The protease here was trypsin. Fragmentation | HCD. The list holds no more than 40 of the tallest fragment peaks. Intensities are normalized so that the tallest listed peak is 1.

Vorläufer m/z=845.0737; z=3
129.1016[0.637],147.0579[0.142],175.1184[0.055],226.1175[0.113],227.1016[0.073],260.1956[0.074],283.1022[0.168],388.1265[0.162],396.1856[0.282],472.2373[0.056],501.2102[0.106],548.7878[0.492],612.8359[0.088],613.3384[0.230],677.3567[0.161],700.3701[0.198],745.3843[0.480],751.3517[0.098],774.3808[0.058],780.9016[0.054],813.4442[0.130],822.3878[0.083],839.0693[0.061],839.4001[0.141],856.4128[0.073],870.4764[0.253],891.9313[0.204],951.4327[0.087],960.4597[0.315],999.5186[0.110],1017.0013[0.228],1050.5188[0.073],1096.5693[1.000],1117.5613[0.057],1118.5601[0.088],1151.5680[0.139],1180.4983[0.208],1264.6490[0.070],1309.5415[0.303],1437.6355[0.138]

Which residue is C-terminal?
Arginine, symbol R.

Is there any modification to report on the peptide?
Yes, the peptide is modified: acetylation on the N-terminus and carbamidomethylation on C3.

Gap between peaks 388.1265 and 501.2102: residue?
The difference is 113.0837, which corresponds to leucine or isoleucine (L/I), residue mass 113.0841.

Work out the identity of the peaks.
175.12 y1; 613.34 y5; 700.37 y6; 870.48 y8; 999.52 y9; 1096.57 y10; 548.79 y10(2+); 612.84 y11(2+); 677.36 y12(2+); 856.41 y15(2+); 891.93 y16(2+); 960.46 y17(2+); 1017.00 y18(2+); 388.13 b3; 501.21 b4; 751.35 b6; 822.39 b7; 951.43 b8; 1180.50 b10; 1309.54 b11; 1437.64 b12; 839.07 precursor-18(3+); 839.40 precursor-17(3+); 227.10 PE internal

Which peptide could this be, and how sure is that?
[+42.0106]-GQC[+57.0215]IIHAENDEKPEGLSPNLNR
Confidence in the match: 99%
Next best: nothing close